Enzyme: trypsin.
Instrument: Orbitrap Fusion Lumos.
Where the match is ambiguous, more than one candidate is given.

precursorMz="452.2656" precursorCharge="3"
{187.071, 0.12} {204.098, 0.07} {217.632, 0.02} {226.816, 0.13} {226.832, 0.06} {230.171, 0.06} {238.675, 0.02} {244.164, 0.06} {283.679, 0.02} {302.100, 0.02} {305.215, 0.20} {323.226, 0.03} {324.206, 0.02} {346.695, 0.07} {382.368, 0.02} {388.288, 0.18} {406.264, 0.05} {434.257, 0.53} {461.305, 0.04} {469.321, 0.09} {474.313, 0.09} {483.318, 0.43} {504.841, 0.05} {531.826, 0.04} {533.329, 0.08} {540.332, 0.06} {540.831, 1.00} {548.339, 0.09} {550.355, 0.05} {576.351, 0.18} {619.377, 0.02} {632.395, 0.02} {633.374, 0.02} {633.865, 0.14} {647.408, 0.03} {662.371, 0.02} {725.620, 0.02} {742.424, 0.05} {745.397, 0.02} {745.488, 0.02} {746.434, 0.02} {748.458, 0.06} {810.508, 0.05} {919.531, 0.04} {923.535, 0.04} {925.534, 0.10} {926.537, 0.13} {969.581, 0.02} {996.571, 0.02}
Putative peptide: (tmtpro)-EVK(tmtpro)DANA
Assignment confidence: 99%
PTMs: a TMTpro tag on the N-terminus and a TMTpro tag on K3
Molecular formula: C46[13C]14H101N11[15N]4O19
Precursor error: +0.0 ppm
Intensity explained: 63%
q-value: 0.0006
Observed mass: 1353.775 Da
Residues the ladder does not order: none
Peaks accounted for:
- 540.83: b4++
- 434.26: b1+
- 483.32: b3++
- 305.22: cleaved tag
- 576.35: b5++
- 187.07: y2-NH3+
- 548.34: int K(tmtpro)D
- 474.31: b3-H2O++
- 533.33: b2+
- 204.10: y2+
- 406.26: a1+
- 531.83: b4-H2O++
- 647.41: int VK(tmtpro)D
- 619.38: int K(tmtpro)DA
- 633.37: b6++